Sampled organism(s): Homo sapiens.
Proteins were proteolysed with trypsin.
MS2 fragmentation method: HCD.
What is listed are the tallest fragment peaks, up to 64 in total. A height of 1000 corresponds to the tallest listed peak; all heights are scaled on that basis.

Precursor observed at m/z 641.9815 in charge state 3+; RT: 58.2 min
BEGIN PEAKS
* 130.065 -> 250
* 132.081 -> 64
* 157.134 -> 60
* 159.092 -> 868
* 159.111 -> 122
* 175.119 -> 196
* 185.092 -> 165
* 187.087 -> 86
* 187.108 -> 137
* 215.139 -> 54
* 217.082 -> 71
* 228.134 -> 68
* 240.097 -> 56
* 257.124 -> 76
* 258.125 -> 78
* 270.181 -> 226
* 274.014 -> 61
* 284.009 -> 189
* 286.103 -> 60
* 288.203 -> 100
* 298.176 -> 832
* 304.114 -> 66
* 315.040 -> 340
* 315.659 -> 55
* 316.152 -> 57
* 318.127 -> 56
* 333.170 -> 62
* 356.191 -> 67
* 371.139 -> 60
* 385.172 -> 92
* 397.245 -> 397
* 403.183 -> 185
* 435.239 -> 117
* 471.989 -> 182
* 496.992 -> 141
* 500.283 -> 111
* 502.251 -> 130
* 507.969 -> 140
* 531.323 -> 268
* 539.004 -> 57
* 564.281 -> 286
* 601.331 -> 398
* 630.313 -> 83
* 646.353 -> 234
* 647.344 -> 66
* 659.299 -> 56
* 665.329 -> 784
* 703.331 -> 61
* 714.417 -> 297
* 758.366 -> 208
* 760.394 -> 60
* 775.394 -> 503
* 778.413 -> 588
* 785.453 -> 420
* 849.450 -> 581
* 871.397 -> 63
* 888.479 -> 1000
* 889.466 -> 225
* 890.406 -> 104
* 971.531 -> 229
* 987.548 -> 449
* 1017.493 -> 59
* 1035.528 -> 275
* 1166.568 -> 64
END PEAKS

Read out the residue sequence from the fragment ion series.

The precursor has m/z 641.9815 and charge 3+, which gives a neutral mass of 1922.923 Da.

We read the y series from the C-terminus, starting from water plus a proton (19.018):
y1 175.119: +156.101 = R
y2 288.203: +113.084 = L/I
y3 435.239: +147.036 = M(+15.99)
y4 564.281: +129.042 = E
y5 665.329: +101.048 = T
y6 778.413: +113.084 = L/I
y7 849.450: +71.037 = A
y8 1035.528: +186.078 = W
y9 1166.568: +131.040 = M
Step from the final y ion to the whole peptide (MH+): 757.36 = a stretch of undetermined residues

b series from the N-terminal end, starting value H+ (1.007):
b2 187.108: +186.101 = maybe S + V; order not shown
b4 403.183: +216.075 = maybe D + T, or E + S; order not shown
b5 502.251: +99.068 = V
b6 630.313: +128.062 = Q
b7 758.366: +128.053 = Q

Result: <186.101><216.075>VQQMWALTEM[+15.9949]LR, incomplete where a mass is shown. Any L could be I.

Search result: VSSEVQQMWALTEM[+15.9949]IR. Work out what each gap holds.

186.101: VS, 186.100 by calculation
216.075: SE, 216.075 by calculation
Total: 1922.923 Da calculated, 1922.923 Da from the precursor.

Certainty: confident
Labelled peaks: {"imm. W": 159.092, "y5": 665.329, "y6": 778.413, "y7": 849.450, "y7-CH4SO": 785.453, "y5-CH4SO": 601.331, "y6-CH4SO": 714.417, "y4": 564.281, "y8": 1035.528, "y8-CH4SO": 971.531, "b7": 758.366, "y1": 175.119, "b4": 403.183, "b2": 187.108, "b5": 502.251, "a2": 159.111, "y3": 435.239, "y4-CH4SO": 500.283, "y2": 288.203, "b4-H2O": 385.172, "b6": 630.313, "VQQ internal": 356.191, "SSE internal": 304.114, "y9": 1166.568, "b8-H2O": 871.397, "y5++": 333.170, "y11-NH3++": 703.331, "SSE-H2O internal": 286.103, "SEV internal": 316.152}